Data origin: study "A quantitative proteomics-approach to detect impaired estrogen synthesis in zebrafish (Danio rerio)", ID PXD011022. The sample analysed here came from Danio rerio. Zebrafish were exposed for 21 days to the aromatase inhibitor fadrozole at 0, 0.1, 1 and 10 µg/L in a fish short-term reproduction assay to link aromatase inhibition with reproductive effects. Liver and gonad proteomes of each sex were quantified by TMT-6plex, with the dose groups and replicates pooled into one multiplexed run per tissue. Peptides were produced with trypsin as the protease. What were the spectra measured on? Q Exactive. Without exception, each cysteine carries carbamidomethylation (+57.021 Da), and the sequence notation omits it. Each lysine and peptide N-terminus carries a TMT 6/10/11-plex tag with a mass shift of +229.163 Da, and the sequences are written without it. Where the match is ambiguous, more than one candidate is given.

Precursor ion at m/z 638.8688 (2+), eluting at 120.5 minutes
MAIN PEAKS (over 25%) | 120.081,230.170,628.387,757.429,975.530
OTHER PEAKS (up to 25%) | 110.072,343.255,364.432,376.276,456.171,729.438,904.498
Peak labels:
- b(5), 757.429
- immonium F, 120.081
- b(4), 628.387
- b(7), 975.530
- whole tag, 230.170
- b(6), 904.498
- b(1), 343.255
- a(5), 729.438
Candidate: IGIDEFAALV, very high, 99%
Modified residues: only the fixed ones | Formula: C57[13C]4H98N11[15N]O17 | Calculated mass: 1275.7277 Da | Precursor mass error: -3.7 ppm | Backbone bonds with an ion: 5 of 9 | Protein: Parvalbumin (pvalb4, Q6IMW7) | Residues: 98-107 | Protein's organism: Danio rerio | Precursor neutral mass: 1275.723 Da